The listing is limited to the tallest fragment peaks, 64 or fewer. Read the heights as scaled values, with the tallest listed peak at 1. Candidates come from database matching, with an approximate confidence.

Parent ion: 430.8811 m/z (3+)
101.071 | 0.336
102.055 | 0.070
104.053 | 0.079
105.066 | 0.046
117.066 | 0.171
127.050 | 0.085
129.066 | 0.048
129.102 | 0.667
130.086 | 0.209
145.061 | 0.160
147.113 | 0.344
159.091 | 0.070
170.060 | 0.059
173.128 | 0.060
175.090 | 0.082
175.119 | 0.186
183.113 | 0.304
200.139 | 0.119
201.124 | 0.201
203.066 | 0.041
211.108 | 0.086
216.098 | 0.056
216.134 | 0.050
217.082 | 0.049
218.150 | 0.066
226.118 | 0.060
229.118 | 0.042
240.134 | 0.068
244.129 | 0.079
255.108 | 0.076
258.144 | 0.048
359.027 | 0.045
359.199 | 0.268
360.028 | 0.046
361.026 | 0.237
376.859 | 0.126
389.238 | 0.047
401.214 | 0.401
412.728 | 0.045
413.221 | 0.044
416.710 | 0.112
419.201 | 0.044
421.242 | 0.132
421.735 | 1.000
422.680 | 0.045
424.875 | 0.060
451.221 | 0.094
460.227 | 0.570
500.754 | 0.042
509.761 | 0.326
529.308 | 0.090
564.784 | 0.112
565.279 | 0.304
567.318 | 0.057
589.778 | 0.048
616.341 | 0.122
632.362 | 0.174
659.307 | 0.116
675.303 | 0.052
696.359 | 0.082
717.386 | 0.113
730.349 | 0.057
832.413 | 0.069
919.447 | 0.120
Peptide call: GSQVSDTSKPER (0.99)
PTMs: none | Mass error: +0.2 ppm | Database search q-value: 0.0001 | Measured neutral mass: 1289.621 Da
What each peak is:
ion	m/z
y1	175.119
y3	401.214
y4	529.308
y5	616.341
y6	717.386
y6^2	359.199
y7	832.413
y7^2	416.710
y8	919.447
y8^2	460.227
y9^2	509.761
b2	145.061
y8-H2O^2	451.221
y9-H2O^2	500.754
y10-H2O^2	564.784
y10-NH3^2	565.279
b2-H2O	127.050
b3-H2O	255.108
a2	117.066
parent-H2O^3	424.875
immonium Q	101.071
immonium E	102.055

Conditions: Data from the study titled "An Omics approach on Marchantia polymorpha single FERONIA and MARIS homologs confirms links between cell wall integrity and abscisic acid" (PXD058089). This sample is of Marchantia polymorpha origin. Experimental condition: run type: fraction series; material: thallus with rhizoids; pooled conditions: Tak-1, Tak-2, Mpfer-1, Mpmri-1; extract: strong cation exchange fractionation; fraction: SCX fraction 6. Digestion enzyme: trypsin. Instrument and fragmentation method: Q Exactive Plus, HCD.